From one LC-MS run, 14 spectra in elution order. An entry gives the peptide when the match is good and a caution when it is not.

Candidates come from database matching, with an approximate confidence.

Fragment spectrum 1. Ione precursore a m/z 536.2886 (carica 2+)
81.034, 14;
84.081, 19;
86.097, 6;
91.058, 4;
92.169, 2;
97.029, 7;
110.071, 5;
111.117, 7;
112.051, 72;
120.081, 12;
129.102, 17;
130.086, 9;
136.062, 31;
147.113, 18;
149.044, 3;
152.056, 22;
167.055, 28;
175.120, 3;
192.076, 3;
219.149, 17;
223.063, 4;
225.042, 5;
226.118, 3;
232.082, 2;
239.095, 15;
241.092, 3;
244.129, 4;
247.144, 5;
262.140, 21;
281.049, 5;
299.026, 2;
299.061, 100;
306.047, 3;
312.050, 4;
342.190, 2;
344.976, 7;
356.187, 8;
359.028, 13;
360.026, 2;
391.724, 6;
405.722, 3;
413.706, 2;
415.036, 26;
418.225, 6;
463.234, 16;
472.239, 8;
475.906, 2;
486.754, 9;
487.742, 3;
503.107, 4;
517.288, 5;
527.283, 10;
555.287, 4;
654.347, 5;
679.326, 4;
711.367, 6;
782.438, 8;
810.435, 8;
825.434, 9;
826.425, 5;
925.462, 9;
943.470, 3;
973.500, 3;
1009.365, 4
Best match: VFNRHGVDK
Certainty: confident
Mods: none
Error: +0.5 ppm
From protein: DNA-directed RNA polymerase subunit beta (rpoB, B8GZW7)
Residues whose order the peaks leave open: N3-R4
Annotated peaks: y2 at 262.14, imm(K-NH3) at 84.08, y1 at 147.11, y1-H2O at 129.10, a2 at 219.15, b8++ at 463.23, imm(F) at 120.08, p-H2O++ at 527.28, y1-NH3 at 130.09, b8 at 925.46, y7 at 825.43, y8++ at 486.75, b7 at 810.44, b6++ at 356.19, a7 at 782.44, y4 at 418.23, b6 at 711.37, b4 at 517.29, imm(H) at 110.07, b2 at 247.14, b5 at 654.35, y5 at 555.29, y2-H2O at 244.13, b7++ at 405.72

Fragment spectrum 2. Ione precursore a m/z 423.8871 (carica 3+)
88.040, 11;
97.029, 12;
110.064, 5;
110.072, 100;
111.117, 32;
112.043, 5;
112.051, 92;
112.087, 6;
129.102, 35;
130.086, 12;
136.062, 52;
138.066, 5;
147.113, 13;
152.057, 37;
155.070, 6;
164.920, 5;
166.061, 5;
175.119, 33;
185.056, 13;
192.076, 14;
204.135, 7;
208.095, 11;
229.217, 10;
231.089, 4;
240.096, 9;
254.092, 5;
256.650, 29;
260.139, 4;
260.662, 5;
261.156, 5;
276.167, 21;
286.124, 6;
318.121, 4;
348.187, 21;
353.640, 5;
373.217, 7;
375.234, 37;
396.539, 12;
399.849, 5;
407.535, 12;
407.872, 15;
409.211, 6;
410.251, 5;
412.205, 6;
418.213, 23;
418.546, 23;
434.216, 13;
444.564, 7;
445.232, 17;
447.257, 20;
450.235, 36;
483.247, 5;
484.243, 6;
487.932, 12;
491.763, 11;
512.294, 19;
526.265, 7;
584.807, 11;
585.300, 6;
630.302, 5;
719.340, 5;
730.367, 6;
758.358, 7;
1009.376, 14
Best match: TWREGQHVTR
Certainty: confident
Mods: none
Error: +1.6 ppm
From protein: Histidine utilization repressor (CCNA_01013, A0A0H3C748)
Residues whose order the peaks leave open: R3-G5
Annotated peaks: imm(H) at 110.07, y3 at 375.23, y1 at 175.12, y4++ at 256.65, p-NH3+++ isotope at 418.55, p-NH3+++ at 418.21, y2 at 276.17, y4 at 512.29, y8++ at 491.76, y9++ at 584.81, b6 at 758.36, imm(R-NH3) at 112.09, a6 at 730.37, y8-NH3++ at 483.25, b5 at 630.30, a2 at 260.14

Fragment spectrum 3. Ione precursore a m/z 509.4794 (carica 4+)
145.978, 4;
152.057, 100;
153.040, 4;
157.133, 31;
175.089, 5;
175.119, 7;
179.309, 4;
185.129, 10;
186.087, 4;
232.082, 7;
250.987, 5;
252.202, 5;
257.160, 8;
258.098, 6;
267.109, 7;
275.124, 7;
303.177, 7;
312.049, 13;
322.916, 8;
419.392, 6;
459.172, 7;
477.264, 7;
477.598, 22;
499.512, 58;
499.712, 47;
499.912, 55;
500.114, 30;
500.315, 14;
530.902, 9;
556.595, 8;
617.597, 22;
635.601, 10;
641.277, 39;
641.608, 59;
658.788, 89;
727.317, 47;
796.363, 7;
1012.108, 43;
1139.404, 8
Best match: LAMEHHPDRNGGCENAAGR
Certainty: probable
Mods: none
Error: -1.1 ppm
From protein: Chaperone protein DnaJ (dnaJ, P22305)
Residues whose order the peaks leave open: M3-E4, P7-A16, A17-G18
Annotated peaks: y13++ at 658.79, y18+++ isotope at 641.61, y14++ at 727.32, y18+++ at 641.28, a2 at 157.13, y17+++ at 617.60, b2 at 185.13, y15+++ at 530.90, y1 at 175.12, y3 at 303.18

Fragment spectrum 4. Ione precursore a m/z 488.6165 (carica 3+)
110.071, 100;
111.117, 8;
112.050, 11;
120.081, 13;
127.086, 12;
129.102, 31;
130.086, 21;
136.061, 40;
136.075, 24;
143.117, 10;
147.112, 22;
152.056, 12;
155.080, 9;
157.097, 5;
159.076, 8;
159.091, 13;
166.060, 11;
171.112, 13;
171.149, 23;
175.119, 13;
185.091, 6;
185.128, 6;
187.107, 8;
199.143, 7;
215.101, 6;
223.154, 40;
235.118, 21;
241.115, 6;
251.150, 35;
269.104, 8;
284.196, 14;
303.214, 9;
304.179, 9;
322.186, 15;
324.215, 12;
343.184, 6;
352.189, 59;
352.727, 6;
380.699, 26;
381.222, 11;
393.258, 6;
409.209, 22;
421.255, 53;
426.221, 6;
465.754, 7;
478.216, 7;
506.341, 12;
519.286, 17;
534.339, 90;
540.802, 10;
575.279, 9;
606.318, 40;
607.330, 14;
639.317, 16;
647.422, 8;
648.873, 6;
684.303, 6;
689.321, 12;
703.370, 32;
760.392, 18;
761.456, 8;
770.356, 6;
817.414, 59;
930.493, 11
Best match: HIAVLLGGPSSERK
Certainty: confident
Mods: none
Error: +1.4 ppm
From protein: D-alanine--D-alanine ligase (ddl, Q9A5A9)
Residues whose order the peaks leave open: H1-I2, S11-E12
Annotated peaks: imm(H) at 110.07, b5 at 534.34, y8 at 817.41, y6++ at 352.19, b4 at 421.26, y5 at 606.32, a2 at 223.15, b2 at 251.15, y6 at 703.37, y1-H2O at 129.10, y7++ at 380.70, y8++ at 409.21, y1 at 147.11, y1-NH3 at 130.09, y7 at 760.39, y4 at 519.29, b3 at 322.19, int. IAV at 284.20, int. AV at 171.11, b6++ at 324.22, int. GP-CO at 127.09, a5 at 506.34, y9 at 930.49, int. AV-CO at 143.12, y2 at 303.21, int. GP at 155.08, b3-H2O at 304.18, b6 at 647.42, y9++ at 465.75, a4 at 393.26, b7++ at 352.73, y6-H2O++ at 343.18, int. IA at 185.13, int. PS at 185.09, int. PS-CO at 157.10

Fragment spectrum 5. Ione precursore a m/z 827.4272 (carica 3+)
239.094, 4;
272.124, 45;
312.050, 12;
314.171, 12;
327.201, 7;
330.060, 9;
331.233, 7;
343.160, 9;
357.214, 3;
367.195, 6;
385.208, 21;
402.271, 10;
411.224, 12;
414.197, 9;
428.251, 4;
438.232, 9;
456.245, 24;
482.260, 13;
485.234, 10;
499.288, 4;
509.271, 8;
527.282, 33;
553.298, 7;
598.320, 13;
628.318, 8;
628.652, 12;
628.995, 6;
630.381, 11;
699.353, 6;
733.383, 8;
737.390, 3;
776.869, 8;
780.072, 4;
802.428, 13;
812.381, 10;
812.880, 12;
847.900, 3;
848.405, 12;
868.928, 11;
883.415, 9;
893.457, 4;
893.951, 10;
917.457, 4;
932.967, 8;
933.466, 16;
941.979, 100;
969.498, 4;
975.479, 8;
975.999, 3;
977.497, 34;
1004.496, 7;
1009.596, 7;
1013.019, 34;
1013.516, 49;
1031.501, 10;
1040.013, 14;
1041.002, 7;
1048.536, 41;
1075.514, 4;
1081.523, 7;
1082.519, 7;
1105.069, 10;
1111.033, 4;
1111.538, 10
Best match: AAELAAAPPHRNLHNDGDVEAALK
Certainty: confident
Mods: none
Error: +1.2 ppm
From protein: Membrane-bound aldehyde dehydrogenase, large subunit (CCNA_02352, A0A0H3CA84)
Residues whose order the peaks leave open: P9-H14, G17-D18, L23-K24
Annotated peaks: y17++ at 941.98, y19++ isotope at 1013.52, b3 at 272.12, y20++ at 1048.54, y18++ at 977.50, y19++ at 1013.02, b6 at 527.28, b5 at 456.25, b4 at 385.21, y17-NH3++ at 933.47, b7 at 598.32, y8 at 802.43, int. AEL at 314.17, y6 at 630.38, y10 at 1031.50, b22++ isotope at 1111.54, y21++ at 1105.07, y4 at 402.27, b5-H2O at 438.23, y17-H2O++ at 932.97, b6-H2O at 509.27, b19++ at 975.48, y3 at 331.23, y19-NH3++ at 1004.50, int. LAAA at 327.20, b4-H2O at 367.20, a5 at 428.25, y22+++ at 780.07, y16++ at 893.46, b22++ at 1111.03, y9 at 917.46, b21++ at 1075.51, a6 at 499.29, a4 at 357.21

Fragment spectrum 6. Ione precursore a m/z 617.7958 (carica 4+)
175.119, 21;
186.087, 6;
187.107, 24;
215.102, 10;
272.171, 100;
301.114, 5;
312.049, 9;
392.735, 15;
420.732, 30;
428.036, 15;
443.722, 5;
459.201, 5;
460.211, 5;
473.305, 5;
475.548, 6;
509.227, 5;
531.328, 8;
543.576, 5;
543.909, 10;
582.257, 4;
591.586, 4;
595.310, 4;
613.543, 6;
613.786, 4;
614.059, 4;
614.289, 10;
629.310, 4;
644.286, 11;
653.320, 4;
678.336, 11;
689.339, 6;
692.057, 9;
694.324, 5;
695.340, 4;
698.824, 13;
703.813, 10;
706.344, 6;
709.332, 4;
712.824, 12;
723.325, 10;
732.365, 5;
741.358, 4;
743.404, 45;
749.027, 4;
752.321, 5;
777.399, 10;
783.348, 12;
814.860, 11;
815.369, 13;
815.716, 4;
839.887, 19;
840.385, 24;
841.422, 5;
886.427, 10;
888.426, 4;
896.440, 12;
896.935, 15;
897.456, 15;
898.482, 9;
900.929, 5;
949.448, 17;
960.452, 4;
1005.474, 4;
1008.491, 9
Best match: HSYAIGGNSDREHFGPPDAIATR
Certainty: probable
Mods: none
Error: -3.6 ppm
From protein: Membrane-bound glycosyl hydrolase (CCNA_02633, A0A0H3CA98)
Residues whose order the peaks leave open: H1-A4, I5-G6, G7-E12, F14-G15, P17-D18, A19-T22
Annotated peaks: y7 at 743.40, y8++ at 420.73, y1 at 175.12, b15++ isotope at 815.37, b13++ at 712.82, b8-NH3 at 783.35, b15++ at 814.86, b12++ at 644.29, b13-H2O++ at 703.81, y5 at 531.33, b13+++ at 475.55, p-NH3++++ at 613.54, b4 at 459.20, b15+++ at 543.58, b6 at 629.31, y19++ at 1005.47

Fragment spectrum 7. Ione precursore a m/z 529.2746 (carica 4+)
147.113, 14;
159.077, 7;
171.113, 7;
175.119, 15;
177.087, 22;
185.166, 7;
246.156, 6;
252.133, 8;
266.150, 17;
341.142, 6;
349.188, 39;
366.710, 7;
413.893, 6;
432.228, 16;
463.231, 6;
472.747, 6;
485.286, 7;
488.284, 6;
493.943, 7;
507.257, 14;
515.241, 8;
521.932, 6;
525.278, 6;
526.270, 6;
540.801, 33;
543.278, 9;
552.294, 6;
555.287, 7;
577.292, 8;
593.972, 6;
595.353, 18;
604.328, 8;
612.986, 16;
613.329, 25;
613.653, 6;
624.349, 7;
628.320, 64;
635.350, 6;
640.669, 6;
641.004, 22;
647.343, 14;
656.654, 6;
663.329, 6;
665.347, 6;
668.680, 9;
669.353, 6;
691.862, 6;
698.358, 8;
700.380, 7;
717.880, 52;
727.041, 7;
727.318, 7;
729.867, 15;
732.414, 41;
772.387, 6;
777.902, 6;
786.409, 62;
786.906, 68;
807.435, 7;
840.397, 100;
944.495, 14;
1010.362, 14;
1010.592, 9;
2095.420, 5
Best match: LGWRDPDLRPLDHPPATTG
Certainty: probable
Mods: none
Error: -0.6 ppm
From protein: Uncharacterized protein (CCNA_03005, A0A0H3CC33)
Residues whose order the peaks leave open: L1-G2, W3-D5, P6-D7, L8-D12, P14-A16, T18-G19
Annotated peaks: b7 at 840.40, b13++ isotope at 786.91, b5 at 628.32, b13++ at 786.41, b12++ at 717.88, y2 at 177.09, int. PPA at 266.15, b16+++ at 612.99, y6 at 543.28, b2 at 171.11, y2-H2O at 159.08, b13-NH3++ at 777.90, int. PLDH at 463.23

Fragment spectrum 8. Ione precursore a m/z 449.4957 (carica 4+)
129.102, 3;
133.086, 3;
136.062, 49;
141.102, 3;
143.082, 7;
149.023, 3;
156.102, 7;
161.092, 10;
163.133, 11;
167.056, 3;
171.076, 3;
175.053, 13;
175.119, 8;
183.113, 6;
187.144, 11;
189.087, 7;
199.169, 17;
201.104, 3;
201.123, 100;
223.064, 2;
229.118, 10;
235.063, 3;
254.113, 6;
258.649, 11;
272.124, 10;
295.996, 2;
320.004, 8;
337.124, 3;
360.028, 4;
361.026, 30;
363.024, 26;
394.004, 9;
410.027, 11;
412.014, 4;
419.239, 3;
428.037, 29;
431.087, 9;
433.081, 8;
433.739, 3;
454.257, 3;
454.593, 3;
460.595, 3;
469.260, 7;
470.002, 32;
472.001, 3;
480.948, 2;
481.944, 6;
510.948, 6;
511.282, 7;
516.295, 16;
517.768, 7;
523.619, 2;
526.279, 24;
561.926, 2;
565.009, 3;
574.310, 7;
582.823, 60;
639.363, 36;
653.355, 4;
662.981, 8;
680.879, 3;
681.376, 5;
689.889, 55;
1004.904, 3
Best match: DLSTTILNAGRHPPFR
Certainty: confident
Mods: none
Error: +0.0 ppm
From protein: Uncharacterized protein (CCNA_01025, A0A0H3C5A8)
Residues whose order the peaks leave open: D1-L2, S3-T4, G10-R11, P14-F15
Annotated peaks: a2 at 201.12, y10++ at 582.82, y12++ at 689.89, y11++ at 639.36, y9++ at 526.28, y4 at 516.30, y4++ at 258.65, b2 at 229.12, int. ST-CO at 161.09, y1 at 175.12, y9-NH3++ at 517.77, int. ST at 189.09, y8++ at 469.26, y10-NH3++ at 574.31, y12-NH3++ at 681.38, y5 at 653.36, y3 at 419.24, int. ST-H2O at 171.08, y12-H2O++ at 680.88, y7++ at 433.74

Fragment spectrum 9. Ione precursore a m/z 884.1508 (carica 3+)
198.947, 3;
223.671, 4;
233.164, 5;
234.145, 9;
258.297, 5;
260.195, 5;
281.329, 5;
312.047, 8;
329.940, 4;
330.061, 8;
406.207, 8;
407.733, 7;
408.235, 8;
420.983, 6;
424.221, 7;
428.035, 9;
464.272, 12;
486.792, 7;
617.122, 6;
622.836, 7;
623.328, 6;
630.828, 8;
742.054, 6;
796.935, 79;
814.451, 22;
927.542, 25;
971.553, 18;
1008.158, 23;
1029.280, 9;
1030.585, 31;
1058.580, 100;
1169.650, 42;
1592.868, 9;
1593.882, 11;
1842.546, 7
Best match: FRGATPIALMPPGTAPTPIGSVNAVSK
Certainty: possible
Annotated peaks: b10 at 1058.58, y17++ at 796.94, y12 at 1169.65, a10 at 1030.59, b9 at 927.54, b8 at 814.45, y10 at 971.55, b9++ at 464.27, y17 isotope at 1593.88, y17 at 1592.87, y2 at 234.15, int. PPGTA at 424.22, b8++ at 407.73

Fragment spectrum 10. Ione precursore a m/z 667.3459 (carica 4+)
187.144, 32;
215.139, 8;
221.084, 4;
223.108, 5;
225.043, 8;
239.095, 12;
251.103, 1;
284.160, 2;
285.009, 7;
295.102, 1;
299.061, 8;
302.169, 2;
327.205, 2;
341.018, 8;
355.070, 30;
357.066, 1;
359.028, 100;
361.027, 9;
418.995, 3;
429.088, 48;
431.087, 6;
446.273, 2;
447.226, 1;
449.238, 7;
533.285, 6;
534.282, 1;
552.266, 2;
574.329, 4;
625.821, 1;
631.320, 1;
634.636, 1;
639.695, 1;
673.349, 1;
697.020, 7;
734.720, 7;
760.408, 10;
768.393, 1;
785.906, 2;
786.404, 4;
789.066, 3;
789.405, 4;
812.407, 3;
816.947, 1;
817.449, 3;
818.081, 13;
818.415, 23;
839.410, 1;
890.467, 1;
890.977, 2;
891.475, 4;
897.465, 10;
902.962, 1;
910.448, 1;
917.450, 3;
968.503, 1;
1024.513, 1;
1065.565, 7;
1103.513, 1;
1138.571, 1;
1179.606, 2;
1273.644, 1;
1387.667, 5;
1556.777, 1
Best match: TLSYIANRPDWVANPAHWQGLTR
Certainty: confident
Mods: none
Error: +1.2 ppm
From protein: ATP-dependent DNA helicase (CCNA_00694, A0A0H3C6D8)
Residues whose order the peaks leave open: T1-L2, N7-D10, W11-V12, G20-R23
Annotated peaks: a2 at 187.14, y21+++ isotope at 818.42, y21+++ at 818.08, y7 at 897.47, y6 at 760.41, b2 at 215.14, y18+++ at 697.02, y19+++ at 734.72, y7++ at 449.24, y9 at 1065.57, y9++ at 533.29, y20+++ isotope at 789.41, y5 at 574.33, y20+++ at 789.07, y10 at 1179.61, b3-H2O at 284.16, y4 at 446.27, b3 at 302.17, y11++ at 625.82, y8 at 968.50, y13++ at 768.39, b4-H2O at 447.23, y17+++ at 673.35

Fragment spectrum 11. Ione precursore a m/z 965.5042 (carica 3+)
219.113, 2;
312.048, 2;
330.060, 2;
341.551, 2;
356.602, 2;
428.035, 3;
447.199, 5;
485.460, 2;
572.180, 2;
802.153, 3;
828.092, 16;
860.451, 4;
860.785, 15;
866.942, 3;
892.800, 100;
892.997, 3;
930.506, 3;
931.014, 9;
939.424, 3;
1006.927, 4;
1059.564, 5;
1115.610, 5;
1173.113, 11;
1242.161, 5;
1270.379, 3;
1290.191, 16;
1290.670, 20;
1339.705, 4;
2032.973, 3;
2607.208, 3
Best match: AFPPHDIEQPVFRPVTSEAFAAQLAR
Certainty: possible
Annotated peaks: y24+++ at 892.80, y23++ at 1290.19, y21++ at 1173.11, y20++ at 1115.61, y23+++ at 860.45, y17++ at 930.51, b2 at 219.11

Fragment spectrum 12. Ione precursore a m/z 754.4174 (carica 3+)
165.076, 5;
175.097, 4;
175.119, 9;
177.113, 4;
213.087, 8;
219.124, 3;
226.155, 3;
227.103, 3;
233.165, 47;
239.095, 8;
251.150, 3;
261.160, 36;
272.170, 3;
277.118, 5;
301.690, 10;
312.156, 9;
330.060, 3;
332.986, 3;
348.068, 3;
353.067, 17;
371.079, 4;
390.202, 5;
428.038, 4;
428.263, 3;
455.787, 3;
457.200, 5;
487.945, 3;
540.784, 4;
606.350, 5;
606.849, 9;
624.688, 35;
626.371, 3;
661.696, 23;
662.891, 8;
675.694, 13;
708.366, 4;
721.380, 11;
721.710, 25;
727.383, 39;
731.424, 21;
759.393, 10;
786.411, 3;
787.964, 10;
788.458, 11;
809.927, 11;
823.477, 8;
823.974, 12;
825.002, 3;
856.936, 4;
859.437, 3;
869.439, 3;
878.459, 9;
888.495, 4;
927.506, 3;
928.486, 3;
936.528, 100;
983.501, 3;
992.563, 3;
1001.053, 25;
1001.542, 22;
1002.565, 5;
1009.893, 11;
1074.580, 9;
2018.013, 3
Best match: LFEPEAIHIATEGPIGLAARR
Certainty: confident
Mods: none
Error: -1.1 ppm
From protein: GT1-family glycosyltransferase (CCNA_03455, A0A0H3CEZ7)
Residues whose order the peaks leave open: P4-E5, A10-E12, G13-I15, G16-R20
Annotated peaks: y18++ at 936.53, a2 at 233.17, b2 at 261.16, y18+++ at 624.69, y19++ at 1001.05, y14++ at 731.42, y16++ isotope at 823.97, b15++ at 809.93, y15++ at 787.96, y20++ at 1074.58, y1 at 175.12, y13++ at 662.89, y16++ at 823.48, y12++ at 606.35, int. FE at 277.12, b3 at 390.20, int. IH at 251.15, y9++ at 455.79, y18-H2O++ at 927.51, int. EP at 227.10, y6-NH3 at 626.37

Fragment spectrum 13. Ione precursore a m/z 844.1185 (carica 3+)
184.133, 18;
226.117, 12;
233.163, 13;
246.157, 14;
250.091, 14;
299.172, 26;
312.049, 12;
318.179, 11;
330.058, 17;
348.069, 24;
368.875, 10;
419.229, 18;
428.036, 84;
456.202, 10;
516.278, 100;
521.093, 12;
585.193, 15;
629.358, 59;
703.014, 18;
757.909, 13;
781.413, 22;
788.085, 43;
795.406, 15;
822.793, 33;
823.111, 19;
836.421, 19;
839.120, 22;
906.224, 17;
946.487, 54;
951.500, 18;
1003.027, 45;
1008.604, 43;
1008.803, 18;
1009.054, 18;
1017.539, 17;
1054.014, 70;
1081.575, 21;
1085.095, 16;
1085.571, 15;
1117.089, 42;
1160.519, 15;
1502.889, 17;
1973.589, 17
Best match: GLQAGVIHELLTGHSAM(+15.99)AVLPTGGGK
Certainty: probable
Mods: oxidation on M17
Error: -1.4 ppm
From protein: DNA helicase RecQ (CCNA_03578, A0A0H3CDG4)
Residues whose order the peaks leave open: G1-Q3, A4-V6, I7-S15, M17-V19, G23-K26
Annotated peaks: y6 at 516.28, y7 at 629.36, y10 at 946.49, y20++ at 1003.03, b3 at 299.17, y5 at 419.23, b19++ at 951.50, y11 at 1017.54, y4 at 318.18

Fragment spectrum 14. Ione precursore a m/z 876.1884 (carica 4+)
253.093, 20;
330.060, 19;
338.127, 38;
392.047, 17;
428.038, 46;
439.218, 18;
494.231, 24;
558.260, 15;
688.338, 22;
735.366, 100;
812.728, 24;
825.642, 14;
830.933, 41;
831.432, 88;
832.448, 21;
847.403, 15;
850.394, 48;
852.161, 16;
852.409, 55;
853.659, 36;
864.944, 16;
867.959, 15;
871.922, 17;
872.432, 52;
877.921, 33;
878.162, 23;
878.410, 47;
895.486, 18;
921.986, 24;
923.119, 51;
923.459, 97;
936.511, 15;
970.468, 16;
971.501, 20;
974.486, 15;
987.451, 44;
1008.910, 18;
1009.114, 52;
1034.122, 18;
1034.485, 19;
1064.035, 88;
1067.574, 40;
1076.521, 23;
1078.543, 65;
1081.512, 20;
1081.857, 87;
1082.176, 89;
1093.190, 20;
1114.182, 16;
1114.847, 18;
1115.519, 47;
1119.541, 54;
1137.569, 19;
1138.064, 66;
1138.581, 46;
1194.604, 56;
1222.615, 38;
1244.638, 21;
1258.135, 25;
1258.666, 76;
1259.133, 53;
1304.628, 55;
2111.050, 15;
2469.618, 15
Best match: ILAAIREGGADAWFTRPDADFLGAHDPAQYEK
Certainty: probable
Mods: none
Error: +3.8 ppm
From protein: Isoleucine--tRNA ligase (ileS, Q9AAA5)
Residues whose order the peaks leave open: I1-D11, A12-D20, P27-Q29, Y30-K32
Annotated peaks: y6 at 735.37, b26+++ isotope at 923.46, b20++ at 1064.04, b26+++ at 923.12, y7 at 850.39, y10 at 1115.52, y16-H2O++ at 878.41, y8 at 987.45, b11 at 1067.57, b23++ at 1222.62, b24++ at 1258.14, y8++ at 494.23, y12++ at 688.34, b21++ at 1137.57, y3 at 439.22, p-NH3++++ at 871.92, y10++ at 558.26

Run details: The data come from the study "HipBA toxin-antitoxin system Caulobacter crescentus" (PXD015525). Species: Caulobacter vibrioides NA1000. Cells lysed by pressure disruption, TCA/acetone protein precipitation, Lys-C/trypsin digestion, SCX fractionation, Fe-IMAC phosphopeptide enrichment; nano-LC C18 reversed phase, Q Exactive data-dependent MS/MS, positive mode. Conditions of this sample: strain: NA1000; material: cells; genotype: wild type; time: exponential phase; medium: PYE; extract: SCX fraction, IMAC phosphopeptide enrichment. Cleavage enzyme: trypsin. Instrument: Q Exactive, HCD.